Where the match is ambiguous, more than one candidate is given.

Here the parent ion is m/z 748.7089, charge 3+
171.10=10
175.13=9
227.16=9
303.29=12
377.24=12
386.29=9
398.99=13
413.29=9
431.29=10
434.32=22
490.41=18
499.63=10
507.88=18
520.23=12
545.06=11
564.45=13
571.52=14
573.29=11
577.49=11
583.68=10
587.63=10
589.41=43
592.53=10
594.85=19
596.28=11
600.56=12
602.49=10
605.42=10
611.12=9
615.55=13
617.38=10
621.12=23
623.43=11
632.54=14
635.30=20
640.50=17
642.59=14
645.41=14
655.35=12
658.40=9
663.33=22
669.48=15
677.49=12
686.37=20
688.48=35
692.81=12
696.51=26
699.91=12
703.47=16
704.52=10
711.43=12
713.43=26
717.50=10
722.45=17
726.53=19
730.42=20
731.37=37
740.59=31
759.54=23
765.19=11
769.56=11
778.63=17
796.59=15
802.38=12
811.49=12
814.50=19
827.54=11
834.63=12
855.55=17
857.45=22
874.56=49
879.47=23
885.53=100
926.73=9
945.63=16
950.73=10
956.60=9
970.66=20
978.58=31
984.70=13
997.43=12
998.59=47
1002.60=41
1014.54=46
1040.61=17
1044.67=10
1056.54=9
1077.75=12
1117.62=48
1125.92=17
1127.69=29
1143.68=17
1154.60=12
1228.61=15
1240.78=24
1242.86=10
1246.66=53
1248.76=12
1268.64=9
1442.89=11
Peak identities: 175.13 [y1]; 377.24 [y3]; 490.41 [y4]; 564.45 [b10++]; 589.41 [y5]; 688.48 [y6]; 713.43 [b6]; 759.54 [y7]; 814.50 [b7]; 874.56 [y8]; 885.53 [b8]; 945.63 [y9]; 998.59 [b9]; 1002.60 [y10]; 1117.62 [y11]; 1127.69 [b10]; 1246.66 [y12]
Interpretation: IRED[+57.0215]AATAIEDGADAVVLSDR (very low); IRE[+57.0215]DAATAIEDGADAVVLSDR (very low); [+57.0215]-IREDAATAIEDGADAVVLSDR (very low)
The site of the modification is ambiguous.

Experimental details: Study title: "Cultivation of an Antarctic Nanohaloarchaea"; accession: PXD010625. Recorded for this sample: run type: fraction series; organism: Candidatus Nanohaloarchaeum antarcticus with Halorubrum lacusprofundi (enrichment co-culture); material: cells (whole cell protein extract); extract: SDS-PAGE gel slice, in-gel trypsin digest; fraction: gel slice 175-315 kDa. Digestion enzyme: trypsin. The mass spectrometer used for acquisition was Orbitrap Fusion Lumos. The fragment scans are low resolution (about ±0.5 m/z).